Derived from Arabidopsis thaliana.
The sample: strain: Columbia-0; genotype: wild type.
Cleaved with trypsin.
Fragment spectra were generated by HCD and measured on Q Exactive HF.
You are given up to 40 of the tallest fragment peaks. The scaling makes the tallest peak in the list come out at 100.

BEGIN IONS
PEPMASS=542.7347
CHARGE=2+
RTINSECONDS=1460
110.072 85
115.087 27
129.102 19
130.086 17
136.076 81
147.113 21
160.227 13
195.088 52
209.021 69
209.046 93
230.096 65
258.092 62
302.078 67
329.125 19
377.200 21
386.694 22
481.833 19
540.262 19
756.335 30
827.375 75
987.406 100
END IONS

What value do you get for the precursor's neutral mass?
The calculation (m/z − 1.00728) × 2 returns 1083.455 Da.

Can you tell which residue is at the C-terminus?
Lysine, i.e. K.

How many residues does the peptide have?
9 residues.

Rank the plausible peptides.
PC[Carbamidomethyl]ASEYTEK - 99%

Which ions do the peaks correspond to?
y1-H2O+ at 129.102, y1-NH3+ at 130.086, imm(Y) at 136.076, y1+ at 147.113, a2+ at 230.096, b2+ at 258.092, b3+ at 329.125, y3+ at 377.200, y4+ at 540.262, y6+ at 756.335, y7+ at 827.375, y8+ at 987.406

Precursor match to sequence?
With a calculated m/z of 542.7344, the error comes to +0.5 ppm.

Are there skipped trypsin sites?
No site was missed.

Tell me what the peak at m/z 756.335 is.
The annotation at m/z 756.335 is y6+, which stands for the last 6 residues (SEYTEK), charge 1+.

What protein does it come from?
Serine carboxypeptidase-like 34 (SCPL34, Q0WPR4), residues 350 to 358 (shared; other genes: 3).